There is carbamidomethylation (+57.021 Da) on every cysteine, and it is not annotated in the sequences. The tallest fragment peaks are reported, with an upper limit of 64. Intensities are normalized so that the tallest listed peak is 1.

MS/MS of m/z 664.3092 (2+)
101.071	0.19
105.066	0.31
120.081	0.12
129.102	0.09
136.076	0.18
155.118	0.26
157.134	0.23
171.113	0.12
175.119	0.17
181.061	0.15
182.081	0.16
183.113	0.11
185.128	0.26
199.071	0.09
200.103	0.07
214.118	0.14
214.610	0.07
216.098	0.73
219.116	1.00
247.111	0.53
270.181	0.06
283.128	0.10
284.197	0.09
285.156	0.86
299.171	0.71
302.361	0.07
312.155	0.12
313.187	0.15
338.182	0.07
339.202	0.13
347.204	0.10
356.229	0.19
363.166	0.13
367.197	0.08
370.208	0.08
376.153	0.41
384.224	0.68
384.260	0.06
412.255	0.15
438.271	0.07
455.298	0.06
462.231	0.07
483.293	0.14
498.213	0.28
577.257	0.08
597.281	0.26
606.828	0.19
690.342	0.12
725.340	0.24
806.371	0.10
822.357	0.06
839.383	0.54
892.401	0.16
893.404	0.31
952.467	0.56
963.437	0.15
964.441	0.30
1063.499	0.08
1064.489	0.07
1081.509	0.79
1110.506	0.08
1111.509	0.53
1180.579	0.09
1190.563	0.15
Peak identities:
101.071	Imm-Q
136.076	Imm-Y
175.119	y1+
183.113	b2-CH4SO+
219.116	a2+
247.111	b2+
312.155	b3-CH4SO+
338.182	y2+
376.153	b3+
498.213	y3+
597.281	y4+
725.340	y5+
822.357	y6-NH3+
839.383	y6+
952.467	y7+
1063.499	y8-H2O+
1064.489	y8-NH3+
1081.509	y8+
1180.579	y9+
Possible sequences: {"M[Oxidation]VELNQVCYR": "99%"}
Mods: oxidation on M1
Mass error: -1.7 ppm
Order not fixed by the main ion series: none

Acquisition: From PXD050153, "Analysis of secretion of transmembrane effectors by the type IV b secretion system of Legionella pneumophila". Organism(s): Legionella pneumophila. Enzyme used for proteolysis: trypsin. Acquired on Q Exactive with HCD.